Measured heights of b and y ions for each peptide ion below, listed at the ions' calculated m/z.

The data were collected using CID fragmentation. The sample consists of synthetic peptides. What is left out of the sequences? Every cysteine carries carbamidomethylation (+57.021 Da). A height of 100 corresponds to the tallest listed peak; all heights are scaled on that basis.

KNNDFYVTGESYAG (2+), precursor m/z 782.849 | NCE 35
```text
  m/z 310.1397 intensiteit 3 "y3"
  m/z 357.1881 intensiteit 2 "b3"
  m/z 397.1718 intensiteit 3 "y4"
  m/z 441.2112 intensiteit 2 "b7++"
  m/z 472.2150 intensiteit 7 "b4"
  m/z 520.2458 intensiteit 3 "b9++"
  m/z 526.2144 intensiteit 2 "y5"
  m/z 583.2358 intensiteit 13 "y6"
  m/z 584.7671 intensiteit 5 "b10++"
  m/z 619.2834 intensiteit 22 "b5"
  m/z 628.2831 intensiteit 4 "b11++"
  m/z 684.2835 intensiteit 39 "y7"
  m/z 709.8148 intensiteit 9 "b12++"
  m/z 745.3333 intensiteit 100 "b13++"
  m/z 881.4152 intensiteit 46 "b7"
  m/z 946.4153 intensiteit 13 "y9"
  m/z 982.4629 intensiteit 21 "b8"
  m/z 1039.4844 intensiteit 2 "b9"
  m/z 1093.4836 intensiteit 3 "y10"
  m/z 1168.5270 intensiteit 13 "b10"
  m/z 1255.5590 intensiteit 6 "b11"
  m/z 1322.5536 intensiteit 2 "y12"
  m/z 1418.6223 intensiteit 1 "b12"
```

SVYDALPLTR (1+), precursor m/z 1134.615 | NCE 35
```text
  m/z 486.3035 intensiteit 10 "y4"
  m/z 536.2351 intensiteit 1 "b5"
  m/z 599.3875 intensiteit 3 "y5"
  m/z 670.4246 intensiteit 100 "y6"
  m/z 785.4516 intensiteit 4 "y7"
```

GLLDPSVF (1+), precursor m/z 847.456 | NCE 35
```text
  m/z 284.1969 intensiteit 2 "b3"
  m/z 399.2238 intensiteit 2 "b4"
  m/z 449.2395 intensiteit 27 "y4"
  m/z 564.2664 intensiteit 7 "y5"
  m/z 583.3086 intensiteit 4 "b6"
  m/z 677.3505 intensiteit 3 "y6"
  m/z 682.3770 intensiteit 100 "b7"
```

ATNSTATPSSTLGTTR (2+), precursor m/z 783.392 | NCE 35
```text
  m/z 374.1670 intensiteit 2 "b4"
  m/z 377.2143 intensiteit 2 "y3"
  m/z 434.2358 intensiteit 8 "y4"
  m/z 475.2147 intensiteit 3 "b5"
  m/z 546.2518 intensiteit 5 "b6"
  m/z 547.3198 intensiteit 6 "y5"
  m/z 647.2995 intensiteit 15 "b7"
  m/z 648.3675 intensiteit 9 "y6"
  m/z 697.3495 intensiteit 5 "y14++"
  m/z 735.3995 intensiteit 5 "y7"
  m/z 744.3522 intensiteit 1 "b8"
  m/z 747.8734 intensiteit 2 "y15++"
  m/z 822.4316 intensiteit 2 "y8"
  m/z 918.4163 intensiteit 1 "b10"
  m/z 919.4843 intensiteit 100 "y9"
  m/z 1019.4640 intensiteit 1 "b11"
  m/z 1020.5320 intensiteit 45 "y10"
  m/z 1091.5691 intensiteit 25 "y11"
  m/z 1132.5481 intensiteit 3 "b12"
  m/z 1192.6168 intensiteit 7 "y12"
  m/z 1279.6488 intensiteit 3 "y13"
```

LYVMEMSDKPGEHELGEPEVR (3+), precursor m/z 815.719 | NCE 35
```text
  m/z 250.6450 intensiteit 2 "y4++"
  m/z 274.1874 intensiteit 17 "y2"
  m/z 277.1547 intensiteit 15 "b2"
  m/z 315.1663 intensiteit 1 "y5++"
  m/z 376.2231 intensiteit 10 "b3"
  m/z 403.2299 intensiteit 1 "y3"
  m/z 464.7404 intensiteit 2 "y8++"
  m/z 500.2827 intensiteit 27 "y4"
  m/z 507.2636 intensiteit 4 "b4"
  m/z 533.2698 intensiteit 10 "y9++"
  m/z 549.2539 intensiteit 2 "b9++"
  m/z 597.7911 intensiteit 2 "y10++"
  m/z 626.2910 intensiteit 7 "b11++"
  m/z 629.3253 intensiteit 7 "y5"
  m/z 636.3062 intensiteit 8 "b5"
  m/z 674.8282 intensiteit 41 "y12++"
  m/z 686.3468 intensiteit 33 "y6"
  m/z 690.8123 intensiteit 20 "b12++"
  m/z 738.8757 intensiteit 87 "y13++"
  m/z 759.3418 intensiteit 15 "b13++"
  m/z 767.3466 intensiteit 12 "b6"
  m/z 796.3892 intensiteit 11 "y14++"
  m/z 799.4308 intensiteit 50 "y7"
  m/z 823.8631 intensiteit 12 "b14++"
  m/z 839.9052 intensiteit 44 "y15++"
  m/z 854.3787 intensiteit 4 "b7"
  m/z 880.4052 intensiteit 23 "b15++"
  m/z 905.4254 intensiteit 63 "y16++"
  m/z 908.9158 intensiteit 5 "b16++"
  m/z 928.4734 intensiteit 20 "y8"
  m/z 969.4056 intensiteit 43 "b8"
  m/z 973.4371 intensiteit 36 "b17++"
  m/z 1021.9636 intensiteit 4 "b18++"
  m/z 1035.4669 intensiteit 100 "y18++"
  m/z 1065.5323 intensiteit 7 "y9"
  m/z 1085.0012 intensiteit 70 "y19++"
  m/z 1086.4849 intensiteit 51 "b19++"
  m/z 1097.5006 intensiteit 5 "b9"
  m/z 1136.0190 intensiteit 3 "b20++"
  m/z 1166.5328 intensiteit 5 "y20++"
  m/z 1194.5533 intensiteit 2 "b10"
  m/z 1251.5748 intensiteit 4 "b11"
  m/z 1348.6492 intensiteit 8 "y12"
  m/z 1380.6174 intensiteit 4 "b12"
```

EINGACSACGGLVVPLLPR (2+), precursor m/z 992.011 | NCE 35
```text
  m/z 385.2558 intensiteit 3 "y3"
  m/z 595.3926 intensiteit 100 "y5"
  m/z 694.4610 intensiteit 22 "y6"
  m/z 732.2981 intensiteit 1 "b7"
  m/z 785.4156 intensiteit 1 "y15++"
  m/z 793.5294 intensiteit 8 "y7"
  m/z 803.3352 intensiteit 1 "b8"
  m/z 870.9478 intensiteit 2 "y17++"
  m/z 906.6135 intensiteit 3 "y8"
  m/z 927.4899 intensiteit 3 "y18++"
  m/z 963.3659 intensiteit 11 "b9"
  m/z 1020.3873 intensiteit 6 "b10"
  m/z 1180.6871 intensiteit 8 "y11"
  m/z 1190.4929 intensiteit 4 "b12"
  m/z 1251.7242 intensiteit 2 "y12"
  m/z 1289.5613 intensiteit 14 "b13"
  m/z 1338.7562 intensiteit 3 "y13"
  m/z 1388.6296 intensiteit 60 "b14"
  m/z 1498.7869 intensiteit 5 "y14"
  m/z 1598.7665 intensiteit 4 "b16"
  m/z 1711.8506 intensiteit 10 "b17"
```

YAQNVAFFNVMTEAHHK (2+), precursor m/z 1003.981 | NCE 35
```text
  m/z 421.2306 intensiteit 13 "y3"
  m/z 477.2092 intensiteit 17 "b4"
  m/z 492.2677 intensiteit 4 "y4"
  m/z 533.7585 intensiteit 4 "y9++"
  m/z 576.2776 intensiteit 24 "b5"
  m/z 607.2928 intensiteit 4 "y10++"
  m/z 621.3104 intensiteit 4 "y5"
  m/z 647.3148 intensiteit 9 "b6"
  m/z 680.8270 intensiteit 6 "y11++"
  m/z 716.3455 intensiteit 4 "y12++"
  m/z 722.3580 intensiteit 28 "y6"
  m/z 765.8798 intensiteit 22 "y13++"
  m/z 794.3832 intensiteit 20 "b7"
  m/z 822.9012 intensiteit 46 "y14++"
  m/z 853.3985 intensiteit 35 "y7"
  m/z 886.9305 intensiteit 17 "y15++"
  m/z 922.4490 intensiteit 20 "y16++"
  m/z 941.4516 intensiteit 70 "b8"
  m/z 952.4669 intensiteit 33 "y8"
  m/z 1055.4945 intensiteit 7 "b9"
  m/z 1066.5099 intensiteit 48 "y9"
  m/z 1154.5629 intensiteit 13 "b10"
  m/z 1213.5782 intensiteit 70 "y10"
  m/z 1285.6034 intensiteit 22 "b11"
  m/z 1360.6466 intensiteit 74 "y11"
  m/z 1431.6838 intensiteit 100 "y12"
  m/z 1515.6937 intensiteit 4 "b13"
  m/z 1530.7522 intensiteit 19 "y13"
  m/z 1586.7308 intensiteit 4 "b14"
  m/z 1644.7952 intensiteit 4 "y14"
  m/z 1723.7897 intensiteit 15 "b15"
  m/z 1843.8909 intensiteit 2 "y16"
  m/z 1860.8486 intensiteit 6 "b16"
```

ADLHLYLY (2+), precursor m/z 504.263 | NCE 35
```text
  m/z 182.0812 intensiteit 42 "y1"
  m/z 219.1108 intensiteit 13 "b4++"
  m/z 295.1652 intensiteit 15 "y2"
  m/z 413.7265 intensiteit 13 "b7++"
  m/z 437.2143 intensiteit 3 "b4"
  m/z 458.2286 intensiteit 2 "y3"
  m/z 550.2984 intensiteit 3 "b5"
  m/z 713.3617 intensiteit 24 "b6"
  m/z 821.4556 intensiteit 2 "y6"
  m/z 826.4457 intensiteit 100 "b7"
```

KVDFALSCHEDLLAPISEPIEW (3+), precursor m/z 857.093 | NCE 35
```text
  m/z 334.1397 intensiteit 3 "y2"
  m/z 447.2238 intensiteit 1 "y3"
  m/z 544.2766 intensiteit 17 "y4"
  m/z 651.7928 intensiteit 3 "b11++"
  m/z 673.3192 intensiteit 4 "y5"
  m/z 674.3872 intensiteit 2 "b6"
  m/z 708.3348 intensiteit 7 "b12++"
  m/z 760.3512 intensiteit 9 "y6"
  m/z 761.4192 intensiteit 3 "b7"
  m/z 764.8768 intensiteit 34 "b13++"
  m/z 800.3954 intensiteit 100 "b14++"
  m/z 824.9145 intensiteit 4 "y14++"
  m/z 848.9218 intensiteit 5 "b15++"
  m/z 904.9298 intensiteit 1 "y15++"
  m/z 905.4638 intensiteit 26 "b16++"
  m/z 921.4499 intensiteit 1 "b8"
  m/z 948.9799 intensiteit 12 "b17++"
  m/z 970.4880 intensiteit 34 "y8"
  m/z 1004.9879 intensiteit 12 "y17++"
  m/z 1013.5012 intensiteit 79 "b18++"
  m/z 1040.5065 intensiteit 3 "y18++"
  m/z 1041.5251 intensiteit 14 "y9"
  m/z 1058.5088 intensiteit 1 "b9"
  m/z 1062.0275 intensiteit 3 "b19++"
  m/z 1118.5696 intensiteit 48 "b20++"
  m/z 1154.6093 intensiteit 5 "y10"
  m/z 1171.5541 intensiteit 1 "y20++"
  m/z 1183.0908 intensiteit 77 "b21++"
  m/z 1599.7836 intensiteit 2 "b14"
```